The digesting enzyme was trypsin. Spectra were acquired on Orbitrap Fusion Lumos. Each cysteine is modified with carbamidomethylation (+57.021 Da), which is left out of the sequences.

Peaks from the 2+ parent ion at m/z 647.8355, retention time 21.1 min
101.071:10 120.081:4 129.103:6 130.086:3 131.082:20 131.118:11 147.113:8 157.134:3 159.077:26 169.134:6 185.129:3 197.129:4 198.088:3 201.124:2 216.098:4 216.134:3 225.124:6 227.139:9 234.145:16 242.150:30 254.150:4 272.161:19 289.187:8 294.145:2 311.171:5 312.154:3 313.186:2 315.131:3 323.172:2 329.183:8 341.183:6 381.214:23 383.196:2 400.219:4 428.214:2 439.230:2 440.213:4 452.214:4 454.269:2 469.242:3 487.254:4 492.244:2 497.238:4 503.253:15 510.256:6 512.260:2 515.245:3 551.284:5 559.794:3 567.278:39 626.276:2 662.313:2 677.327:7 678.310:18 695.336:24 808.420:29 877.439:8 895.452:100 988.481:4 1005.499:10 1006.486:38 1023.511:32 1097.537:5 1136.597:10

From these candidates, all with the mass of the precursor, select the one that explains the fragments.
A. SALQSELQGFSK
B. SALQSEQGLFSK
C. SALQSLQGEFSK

C. Matched b and y ions by option: 12 for A, 12 for B and 15 for C.

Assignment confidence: 0.99
Explained peaks:
101.071  imm(Q)
120.081  imm(F)
129.103  y1-H2O
130.086  y1-NH3
131.082  a2
147.113  y1
157.134  int AL-CO
159.077  b2
185.129  int AL
198.088  int QS-H2O
201.124  int SL
216.098  int QS
216.134  y2-H2O
234.145  y2
242.150  int LQ
254.150  b3-H2O
272.161  b3
311.171  int LQS-H2O
313.186  int ALQ
315.131  int QGE
329.183  int LQS
381.214  y3
383.196  b4-NH3
400.219  b4
428.214  int LQGE
439.230  y8-H2O^2
469.242  b5-H2O
487.254  b5
492.244  y4-H2O
503.253  y9-H2O^2
510.256  y4
512.260  y9^2
559.794  y10-H2O^2
567.278  y5
677.327  y6-H2O
678.310  y6-NH3
695.336  y6
808.420  y7
877.439  y8-H2O
895.452  y8
1005.499  y9-H2O
1006.486  y9-NH3
1023.511  y9
1136.597  y10